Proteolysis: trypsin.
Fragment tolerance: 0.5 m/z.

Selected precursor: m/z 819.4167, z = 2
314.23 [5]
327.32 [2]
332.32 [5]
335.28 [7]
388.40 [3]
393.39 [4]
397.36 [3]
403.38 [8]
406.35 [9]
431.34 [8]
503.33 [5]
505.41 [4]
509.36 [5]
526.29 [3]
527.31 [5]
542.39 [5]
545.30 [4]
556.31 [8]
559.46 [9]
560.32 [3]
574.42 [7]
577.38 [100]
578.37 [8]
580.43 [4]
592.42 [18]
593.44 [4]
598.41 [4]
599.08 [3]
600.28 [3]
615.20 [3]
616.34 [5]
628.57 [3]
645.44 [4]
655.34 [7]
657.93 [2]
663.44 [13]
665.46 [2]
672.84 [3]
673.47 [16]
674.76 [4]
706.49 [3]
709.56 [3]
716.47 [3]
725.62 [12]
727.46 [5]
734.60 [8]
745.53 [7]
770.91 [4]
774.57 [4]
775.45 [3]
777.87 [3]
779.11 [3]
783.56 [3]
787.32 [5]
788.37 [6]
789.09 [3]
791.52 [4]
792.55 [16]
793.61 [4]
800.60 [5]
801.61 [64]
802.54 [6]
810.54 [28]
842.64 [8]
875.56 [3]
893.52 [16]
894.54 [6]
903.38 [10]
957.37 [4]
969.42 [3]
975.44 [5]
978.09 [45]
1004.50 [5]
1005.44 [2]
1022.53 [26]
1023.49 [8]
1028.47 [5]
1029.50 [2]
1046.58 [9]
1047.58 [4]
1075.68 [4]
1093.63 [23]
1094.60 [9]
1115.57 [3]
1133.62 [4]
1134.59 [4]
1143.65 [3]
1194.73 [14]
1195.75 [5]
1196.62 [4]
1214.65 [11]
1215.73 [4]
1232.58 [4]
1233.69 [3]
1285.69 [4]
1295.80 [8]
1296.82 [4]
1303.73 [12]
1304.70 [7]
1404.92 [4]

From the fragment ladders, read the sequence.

From precursor m/z 819.4167 and charge 2+, the neutral mass comes to 1636.819 Da.

The y-ion series, read from the C-terminus, with a start of 19.018 (water plus a proton):
y(n) 335.28: +316.26 = an unassigned stretch
y(n) 406.35: +71.07 = A
y(n) 505.41: +99.06 = V
y(n) 592.42: +87.01 = S
y(n) 663.44: +71.02 = A
y(n) 792.55: +129.11 = E
y(n) 893.52: +100.97 = T
y(n) 1022.53: +129.01 = E
y(n) 1093.63: +71.10 = A
y(n) 1194.73: +101.10 = T
y(n) 1295.80: +101.07 = T
From the final y ion to the whole peptide (MH+): 342.03 = possibly R + W (order not shown)

b series, reading in from the N-terminus, initial value a proton (1.007):
b(n) 545.30: +544.29 = an unassigned stretch
b(n) 616.34: +71.04 = A
b(n) 745.53: +129.19 = E
b(n) 1046.58: +301.05 = possibly D + W (order not shown)
b(n) 1133.62: +87.04 = S
b(n) 1303.73: +170.11 = possibly A + V, or G + L/I (order not shown)
b(n) 1404.92: +101.19 = T
Delta (MH+ - H2O - last b): 214.90 = possibly K/Q + S, or N + T (order not shown)

That gives [342.03]TTAETEASVAT[214.90]; these steps do not settle the rest.

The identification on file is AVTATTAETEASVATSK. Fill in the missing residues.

342.03 = AVTA (calculated 342.190)
214.90 = SK (calculated 215.127)
The peptide's calculated mass is 1636.816 Da.

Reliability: secure
Annotation: y3+ at 335.28, y4+ at 406.35, y5+ at 505.41, b6-H2O+ at 527.31, b6+ at 545.30, y6-H2O+ at 574.42, y6+ at 592.42, y6+ isotope at 593.44, b7-H2O+ at 598.41, b7+ at 616.34, y7-H2O+ at 645.44, y7+ at 663.44, y15-H2O++ at 725.62, b8-H2O+ at 727.46, y15++ at 734.60, b8+ at 745.53, y8-H2O+ at 774.57, y8+ at 792.55, y8+ isotope at 793.61, prec-H2O++ at 810.54, y9-H2O+ at 875.56, y9+ at 893.52, y9+ isotope at 894.54, y10+ at 1022.53, y10+ isotope at 1023.49, b11+ at 1046.58, b11+ isotope at 1047.58, y11-H2O+ at 1075.68, y11+ at 1093.63, y11+ isotope at 1094.60, b12-H2O+ at 1115.57, b12+ at 1133.62, y12+ at 1194.73, y12+ isotope at 1195.75, b13-H2O+ at 1214.65, b13-H2O+ isotope at 1215.73, b14-H2O+ at 1285.69, y13+ at 1295.80, y13+ isotope at 1296.82, b14+ at 1303.73, b14+ isotope at 1304.70, b15+ at 1404.92